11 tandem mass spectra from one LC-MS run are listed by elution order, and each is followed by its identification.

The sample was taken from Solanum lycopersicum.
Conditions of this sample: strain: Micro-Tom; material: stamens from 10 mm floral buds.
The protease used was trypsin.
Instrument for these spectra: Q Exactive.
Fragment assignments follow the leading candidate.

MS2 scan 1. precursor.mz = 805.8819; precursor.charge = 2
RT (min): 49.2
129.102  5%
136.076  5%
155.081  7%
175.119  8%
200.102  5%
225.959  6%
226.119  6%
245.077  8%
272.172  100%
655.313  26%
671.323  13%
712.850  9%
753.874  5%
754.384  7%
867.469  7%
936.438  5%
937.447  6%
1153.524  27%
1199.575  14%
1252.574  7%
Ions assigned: 155.081 [int PG] | 175.119 [y(1)+] | 226.119 [int PGA] | 272.172 [y(2)+] | 655.313 [y(6)+] | 712.850 [y(15)++] | 754.384 [y(7)+] | 867.469 [y(8)+] | 1199.575 [y(12)+]
Proposed peptides:
1. GEPGAGGSMLVGPNDPR | strong
Formula: C66H107N21O24S
Calculated monoisotopic mass: 1609.7519 Da
Backbone bonds with an ion: 7 of 16
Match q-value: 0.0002
Protein's organism: Solanum lycopersicum
Precursor neutral mass: 1609.749 Da

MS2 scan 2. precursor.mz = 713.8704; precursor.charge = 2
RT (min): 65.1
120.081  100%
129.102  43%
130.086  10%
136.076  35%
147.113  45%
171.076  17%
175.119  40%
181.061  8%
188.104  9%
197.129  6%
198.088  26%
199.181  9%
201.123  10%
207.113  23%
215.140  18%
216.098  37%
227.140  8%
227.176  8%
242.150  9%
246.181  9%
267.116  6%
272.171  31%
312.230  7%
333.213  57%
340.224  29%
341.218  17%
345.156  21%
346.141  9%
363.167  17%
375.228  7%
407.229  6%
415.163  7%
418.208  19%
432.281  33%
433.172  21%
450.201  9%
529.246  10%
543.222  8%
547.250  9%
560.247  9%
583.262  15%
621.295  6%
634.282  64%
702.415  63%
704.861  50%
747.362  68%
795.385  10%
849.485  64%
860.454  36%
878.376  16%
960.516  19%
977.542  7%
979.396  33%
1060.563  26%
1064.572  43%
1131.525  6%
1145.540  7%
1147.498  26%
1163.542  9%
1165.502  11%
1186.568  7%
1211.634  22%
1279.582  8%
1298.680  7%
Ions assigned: 120.081 [imm(F)] | 129.102 [y(1)-H2O+] | 130.086 [y(1)-NH3+] | 147.113 [y(1)+] | 188.104 [a(2)+] | 198.088 [b(2)-H2O+] | 216.098 [b(2)+] | 246.181 [y(2)+] | 333.213 [y(3)+] | 345.156 [b(3)-H2O+] | 346.141 [b(3)-NH3+] | 363.167 [b(3)+] | 418.208 [int FGNV] | 432.281 [y(4)+] | 433.172 [b(4)-NH3+] | 450.201 [b(4)+] | 560.247 [b(5)-H2O+] | 702.415 [y(7)+] | 704.861 [parent-H2O++] | 849.485 [y(8)+] | 878.376 [b(8)-H2O+] | 960.516 [y(9)-NH3+] | 977.542 [y(9)+] | 1064.572 [y(10)+] | 1163.542 [b(11)-H2O+] | 1211.634 [y(11)+] | 1298.680 [y(12)+]
Proposed peptides:
1. QSFSQFGNVVSVK | very strong
Formula: C64H99N17O20
Calculated monoisotopic mass: 1425.7252 Da
Backbone bonds with an ion: 10 of 12
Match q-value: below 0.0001
Precursor neutral mass: 1425.726 Da

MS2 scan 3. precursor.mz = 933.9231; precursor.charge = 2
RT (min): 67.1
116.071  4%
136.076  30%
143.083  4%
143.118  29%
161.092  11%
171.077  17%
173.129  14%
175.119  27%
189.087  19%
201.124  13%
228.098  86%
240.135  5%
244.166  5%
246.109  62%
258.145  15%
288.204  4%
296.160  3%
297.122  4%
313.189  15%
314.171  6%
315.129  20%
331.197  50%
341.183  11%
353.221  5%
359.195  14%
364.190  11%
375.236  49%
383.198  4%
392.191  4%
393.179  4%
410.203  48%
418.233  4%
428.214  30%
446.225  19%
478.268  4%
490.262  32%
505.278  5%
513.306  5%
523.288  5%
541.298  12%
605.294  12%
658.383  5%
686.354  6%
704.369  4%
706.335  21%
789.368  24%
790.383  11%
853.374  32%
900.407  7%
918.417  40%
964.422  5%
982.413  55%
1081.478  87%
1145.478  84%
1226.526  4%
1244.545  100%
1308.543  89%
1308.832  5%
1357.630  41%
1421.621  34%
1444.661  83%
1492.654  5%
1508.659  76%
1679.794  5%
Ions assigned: 136.076 [imm(Y)] | 161.092 [a(2)+] | 171.077 [b(2)-H2O+] | 173.129 [int IS-CO] | 175.119 [y(1)+] | 189.087 [b(2)+] | 201.124 [int IS] | 228.098 [b(3)-H2O+] | 240.135 [int GIS-H2O] | 246.109 [b(3)+] | 258.145 [int GIS] | 288.204 [y(2)+] | 331.197 [a(4)+] | 341.183 [b(4)-H2O+] | 359.195 [b(4)+] | 364.190 [int SLY] | 375.236 [y(3)+] | 418.233 [a(5)+] | 428.214 [b(5)-H2O+] | 446.225 [b(5)+] | 490.262 [y(4)+] | 541.298 [b(6)-H2O+] | 605.294 [y(5)+] | 704.369 [b(7)-H2O+] | 706.335 [y(6)+] | 853.374 [y(7)+] | 918.417 [y(8)-CH4SO+] | 982.413 [y(8)+] | 1081.478 [y(9)-CH4SO+] | 1145.478 [y(9)+] | 1244.545 [b(11)-H2O+] | 1308.543 [y(10)+] | 1357.630 [y(11)-CH4SO+] | 1421.621 [y(11)+] | 1444.661 [y(12)-CH4SO+] | 1508.659 [y(12)+]
Proposed peptides:
1. STGISLYYEM[Oxidation]TDDSLR | very strong
Formula: C79H123N19O31S
Calculated monoisotopic mass: 1865.8353 Da
Backbone bonds with an ion: 14 of 15
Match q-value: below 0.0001
Protein's organism: Solanum lycopersicum
Precursor neutral mass: 1865.832 Da

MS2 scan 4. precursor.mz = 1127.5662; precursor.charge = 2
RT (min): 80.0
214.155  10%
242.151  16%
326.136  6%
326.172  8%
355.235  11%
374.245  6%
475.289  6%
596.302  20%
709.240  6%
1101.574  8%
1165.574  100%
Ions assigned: 214.155 [a(2)+] | 242.151 [b(2)+] | 355.235 [b(3)+] | 374.245 [y(3)+] | 475.289 [y(4)+] | 596.302 [b(6)-NH3+] | 1165.574 [y(10)+]
Proposed peptides:
1. QLLSNGFSEIPEEATYTNIK | strong
Formula: C100H156N24O35
Calculated monoisotopic mass: 2253.1165 Da
Backbone bonds with an ion: 5 of 19
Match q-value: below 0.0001
Protein's organism: Solanum lycopersicum
Precursor neutral mass: 2253.118 Da

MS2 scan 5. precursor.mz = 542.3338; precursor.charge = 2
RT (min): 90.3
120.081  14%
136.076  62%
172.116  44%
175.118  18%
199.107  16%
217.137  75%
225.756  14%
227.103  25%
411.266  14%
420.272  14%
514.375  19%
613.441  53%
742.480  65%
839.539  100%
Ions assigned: 175.118 [y(1)+] | 199.107 [int PE-CO] | 217.137 [a(2)+] | 227.103 [int PE] | 411.266 [y(7)-H2O++] | 420.272 [y(7)++] | 514.375 [y(4)+] | 613.441 [y(5)+] | 742.480 [y(6)+] | 839.539 [y(7)+]
Proposed peptides:
1. MLPEVLLLR | very strong
Formula: C50H90N12O12S
Calculated monoisotopic mass: 1082.6522 Da
Backbone bonds with an ion: 5 of 8
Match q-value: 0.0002
Protein's organism: Solanum lycopersicum
Precursor neutral mass: 1082.653 Da

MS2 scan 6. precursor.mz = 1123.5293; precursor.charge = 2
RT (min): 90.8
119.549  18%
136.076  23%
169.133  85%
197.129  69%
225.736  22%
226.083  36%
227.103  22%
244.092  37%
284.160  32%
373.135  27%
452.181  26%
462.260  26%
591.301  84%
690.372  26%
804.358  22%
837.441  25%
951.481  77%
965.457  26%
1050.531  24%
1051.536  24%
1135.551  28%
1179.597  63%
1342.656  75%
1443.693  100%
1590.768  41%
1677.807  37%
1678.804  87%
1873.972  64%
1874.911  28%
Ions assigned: 136.076 [imm(Y)] | 169.133 [int PV-CO] | 197.129 [int PV] | 226.083 [b(2)-H2O+] | 227.103 [int EP] | 244.092 [b(2)+] | 284.160 [int PVS] | 373.135 [b(3)+] | 452.181 [b(4)-H2O+] | 462.260 [y(4)+] | 591.301 [y(5)+] | 690.372 [y(6)+] | 837.441 [y(7)+] | 951.481 [y(8)+] | 1050.531 [y(9)+] | 1051.536 [y(9)+ isotope] | 1179.597 [y(10)+] | 1342.656 [y(11)+] | 1443.693 [y(12)+] | 1590.768 [y(13)+] | 1677.807 [y(14)+]
Proposed peptides:
1. ENEPVSFTYEVNFVESDIK | very strong
Formula: C101H148N22O36
Calculated monoisotopic mass: 2245.0427 Da
Backbone bonds with an ion: 13 of 18
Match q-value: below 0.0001
Precursor neutral mass: 2245.044 Da

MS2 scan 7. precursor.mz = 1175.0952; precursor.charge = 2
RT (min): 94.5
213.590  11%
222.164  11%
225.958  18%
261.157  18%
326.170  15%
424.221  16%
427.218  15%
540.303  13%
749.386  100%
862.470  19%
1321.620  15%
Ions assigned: 261.157 [y(3)+] | 326.170 [b(3)-H2O+] | 424.221 [y(4)+] | 427.218 [b(4)-H2O+] | 540.303 [b(5)-H2O+] | 749.386 [y(7)+] | 862.470 [y(8)+] | 1321.620 [y(12)+]
Proposed peptides:
1. LTETLLEDIDESQLPDIYGGK | strong
Formula: C103H165N23O39
Calculated monoisotopic mass: 2348.1635 Da
Backbone bonds with an ion: 5 of 20
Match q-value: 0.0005
Protein's organism: Solanum lycopersicum
Precursor neutral mass: 2348.176 Da

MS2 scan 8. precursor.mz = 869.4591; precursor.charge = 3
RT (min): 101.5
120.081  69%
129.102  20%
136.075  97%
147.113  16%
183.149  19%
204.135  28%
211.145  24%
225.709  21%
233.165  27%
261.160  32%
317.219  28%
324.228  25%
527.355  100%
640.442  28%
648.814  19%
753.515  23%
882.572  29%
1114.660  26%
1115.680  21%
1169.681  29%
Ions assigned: 120.081 [imm(F)] | 129.102 [y(1)-H2O+] | 136.075 [imm(Y)] | 147.113 [y(1)+] | 183.149 [int LP-CO] | 204.135 [y(2)+] | 211.145 [int LP] | 233.165 [a(2)+] | 261.160 [b(2)+] | 317.219 [y(3)+] | 324.228 [int LLP] | 527.355 [y(5)+] | 640.442 [y(6)+] | 882.572 [y(8)+] | 1169.681 [y(11)+]
Proposed peptides:
1. LFAELDKDGDGYLSEAELLPIIGK | strong
Formula: C119H188N26O39
Calculated monoisotopic mass: 2605.3527 Da
Backbone bonds with an ion: 8 of 23
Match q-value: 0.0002
Protein's organism: Solanum lycopersicum
Precursor neutral mass: 2605.355 Da

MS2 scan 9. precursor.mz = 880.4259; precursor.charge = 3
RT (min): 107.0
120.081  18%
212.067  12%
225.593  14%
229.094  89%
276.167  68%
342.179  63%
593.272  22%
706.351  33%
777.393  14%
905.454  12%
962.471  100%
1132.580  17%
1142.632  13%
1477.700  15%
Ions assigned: 120.081 [imm(F)] | 212.067 [b(2)-NH3+] | 229.094 [b(2)+] | 276.167 [y(2)+] | 342.179 [b(3)+] | 593.272 [y(5)+] | 706.351 [y(6)+] | 777.393 [y(7)+] | 905.454 [y(8)+] | 962.471 [y(9)+] | 1132.580 [y(11)+] | 1477.700 [y(15)+]
Proposed peptides:
1. NNLPGSIFTAFC[Carbamidomethyl]GGAAVGQAIAMDTR | strong
Formula: C113H179N33O36S2
Calculated monoisotopic mass: 2638.2632 Da
Backbone bonds with an ion: 10 of 25
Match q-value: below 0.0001
Protein's organism: Solanum lycopersicum
Precursor neutral mass: 2638.256 Da

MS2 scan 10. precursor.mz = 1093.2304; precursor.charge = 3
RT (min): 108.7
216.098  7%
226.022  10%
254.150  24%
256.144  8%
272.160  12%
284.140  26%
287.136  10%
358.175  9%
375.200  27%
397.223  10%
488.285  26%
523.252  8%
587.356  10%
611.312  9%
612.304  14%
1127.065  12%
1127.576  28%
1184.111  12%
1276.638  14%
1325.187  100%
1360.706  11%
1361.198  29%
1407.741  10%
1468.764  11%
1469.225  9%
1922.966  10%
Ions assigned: 216.098 [int NT] | 254.150 [b(3)-H2O+] | 256.144 [int PW-CO] | 272.160 [b(3)+] | 284.140 [int PW] | 287.136 [int ANT] | 358.175 [y(4)-NH3+] | 375.200 [y(4)+] | 397.223 [int PWI] | 488.285 [y(5)+] | 587.356 [y(6)+] | 611.312 [b(7)-H2O+] | 612.304 [b(7)-NH3+] | 1127.065 [y(22)++] | 1276.638 [y(24)++] | 1325.187 [y(25)++] | 1360.706 [y(26)++] | 1361.198 [y(26)++ isotope] | 1407.741 [y(13)+]
Proposed peptides:
1. ASLANTAPWIMTVGAGTIDRDFPAYAVLGNGK | strong
Formula: C147H229N39O44S
Calculated monoisotopic mass: 3276.6601 Da
Backbone bonds with an ion: 9 of 31
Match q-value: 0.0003
Protein's organism: Solanum lycopersicum
Precursor neutral mass: 3276.669 Da

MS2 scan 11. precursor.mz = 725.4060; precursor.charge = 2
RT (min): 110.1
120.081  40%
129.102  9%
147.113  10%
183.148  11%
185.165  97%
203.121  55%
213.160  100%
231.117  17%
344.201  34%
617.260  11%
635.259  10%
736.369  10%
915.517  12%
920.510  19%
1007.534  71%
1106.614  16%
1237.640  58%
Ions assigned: 120.081 [imm(F)] | 129.102 [y(1)-H2O+] | 147.113 [y(1)+] | 185.165 [a(2)+] | 203.121 [int VM-CO] | 213.160 [b(2)+] | 231.117 [int VM] | 344.201 [b(3)+] | 920.510 [y(8)+] | 1007.534 [y(9)+] | 1106.614 [y(10)+] | 1237.640 [y(11)+]
Proposed peptides:
1. IVMVSGFLDDILK | strong
Formula: C67H112N14O19S
Calculated monoisotopic mass: 1448.7949 Da
Backbone bonds with an ion: 5 of 12
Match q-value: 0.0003
Protein's organism: Solanum lycopersicum
Precursor neutral mass: 1448.797 Da